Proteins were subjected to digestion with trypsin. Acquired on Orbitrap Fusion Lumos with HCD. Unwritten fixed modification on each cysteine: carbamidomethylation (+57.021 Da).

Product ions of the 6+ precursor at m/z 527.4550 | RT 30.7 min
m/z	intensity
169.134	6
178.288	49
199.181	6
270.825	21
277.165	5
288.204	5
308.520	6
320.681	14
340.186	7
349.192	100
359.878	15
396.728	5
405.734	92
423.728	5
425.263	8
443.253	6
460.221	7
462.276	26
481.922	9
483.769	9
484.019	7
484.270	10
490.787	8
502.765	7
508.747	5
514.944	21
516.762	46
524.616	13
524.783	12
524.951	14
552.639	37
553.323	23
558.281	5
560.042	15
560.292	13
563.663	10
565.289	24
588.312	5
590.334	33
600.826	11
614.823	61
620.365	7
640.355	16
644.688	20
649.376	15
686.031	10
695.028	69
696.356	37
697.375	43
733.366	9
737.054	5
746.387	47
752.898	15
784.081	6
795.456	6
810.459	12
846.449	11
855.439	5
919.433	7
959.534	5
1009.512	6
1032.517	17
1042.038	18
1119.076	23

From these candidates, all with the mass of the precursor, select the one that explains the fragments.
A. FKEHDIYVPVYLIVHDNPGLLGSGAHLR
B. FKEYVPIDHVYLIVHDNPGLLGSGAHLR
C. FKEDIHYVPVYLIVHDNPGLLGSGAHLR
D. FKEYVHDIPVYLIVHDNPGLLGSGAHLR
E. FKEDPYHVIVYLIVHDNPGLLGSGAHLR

It's D: FKEYVHDIPVYLIVHDNPGLLGSGAHLR. A count of matched b and y ions gives 31 for A, 29 for B, 31 for C, 33 for D and 30 for E.

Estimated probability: 99%
Peaks accounted for: [(270.825, "y8³⁺"), (277.165, "y5²⁺"), (288.204, "y2"), (308.520, "y9³⁺"), (320.681, "y6²⁺"), (340.186, "y7-H2O²⁺"), (349.192, "y7²⁺"), (359.878, "y11³⁺"), (396.728, "y8-H2O²⁺"), (405.734, "y8²⁺"), (425.263, "y3"), (460.221, "b7²⁺"), (462.276, "y9²⁺"), (481.922, "y14³⁺"), (490.787, "y10²⁺"), (514.944, "y15³⁺"), (516.762, "b8²⁺"), (524.616, "prec-NH3⁶⁺"), (524.783, "prec-NH3⁶⁺+i"), (524.951, "prec-NH3⁶⁺+2i"), (552.639, "y16³⁺"), (553.323, "y5"), (565.289, "b9²⁺"), (590.334, "y17³⁺"), (614.823, "b10²⁺"), (640.355, "y6"), (644.688, "y18³⁺"), (695.028, "b17³⁺"), (696.356, "b11²⁺"), (697.375, "y7"), (746.387, "b19³⁺"), (752.898, "b12²⁺"), (784.081, "b20³⁺"), (810.459, "y8"), (919.433, "b7"), (1032.517, "b8"), (1042.038, "b17²⁺"), (1119.076, "b19²⁺")]